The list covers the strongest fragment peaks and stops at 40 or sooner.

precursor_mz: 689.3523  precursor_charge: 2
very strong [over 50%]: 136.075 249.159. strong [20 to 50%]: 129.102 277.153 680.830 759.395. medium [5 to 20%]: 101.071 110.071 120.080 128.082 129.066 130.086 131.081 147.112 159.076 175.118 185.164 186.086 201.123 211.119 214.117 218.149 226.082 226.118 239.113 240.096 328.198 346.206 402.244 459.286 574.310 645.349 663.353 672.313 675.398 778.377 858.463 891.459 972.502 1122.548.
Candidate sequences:
  YLENVNADLQAK 0.99
Mods: none
Elemental formula: C60H96N16O21
Monoisotopic mass: 1376.6936 Da
Backbone bonds with an ion: 10 of 11
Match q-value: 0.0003
Measured neutral mass: 1376.690 Da
Order not fixed by the main ion series: Y1-L2
Ions assigned: 101.071 = imm(Q) | 129.102 = y1-H2O | 130.086 = y1-NH3 | 136.075 = imm(Y) | 147.112 = y1 | 186.086 = internal NA | 201.123 = y2-NH3 | 214.117 = internal NV | 218.149 = y2 | 249.159 = a2 | 277.153 = b2 | 328.198 = y3-H2O | 346.206 = y3 | 459.286 = y4 | 574.310 = y5 | 645.349 = y6 | 680.830 = precursor-NH3 2+ | 759.395 = y7 | 858.463 = y8 | 972.502 = y9

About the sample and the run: Protease used: trypsin. Mass spectrometer: Q Exactive. These are deconvoluted peaks, so an ion of higher charge, the precursor included, can appear at its 1+ m/z.